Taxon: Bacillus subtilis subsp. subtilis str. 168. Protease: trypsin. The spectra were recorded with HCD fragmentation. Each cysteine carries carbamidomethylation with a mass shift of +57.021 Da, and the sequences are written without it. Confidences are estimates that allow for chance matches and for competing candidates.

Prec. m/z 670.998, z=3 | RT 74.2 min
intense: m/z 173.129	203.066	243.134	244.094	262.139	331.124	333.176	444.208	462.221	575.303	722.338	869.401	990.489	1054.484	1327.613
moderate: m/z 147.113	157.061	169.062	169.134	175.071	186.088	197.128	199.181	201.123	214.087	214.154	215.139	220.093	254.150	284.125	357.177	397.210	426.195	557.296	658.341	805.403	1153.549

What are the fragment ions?
mz,ion
147.113,y1
262.139,y2
333.176,y3
462.221,y4
575.303,y5
722.338,y6
869.401,y7
1054.484,y9
1153.549,y10
203.066,b2
331.124,b3
444.208,b4
557.296,b5
658.341,y6-CH4SO
805.403,y7-CH4SO
990.489,y9-CH4SO
426.195,b4-H2O
175.071,a2
173.129,internal TV-CO
186.088,internal GQ
201.123,internal TV
215.139,internal LE-CO
243.134,internal LE
244.094,internal DQ
357.177,internal DQL

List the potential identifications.
SDQLLEATVGQFM(ox)IEADK
Probability: 99%

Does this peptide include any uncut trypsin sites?
No missed sites.

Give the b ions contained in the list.
b2, b3, b4 and b5.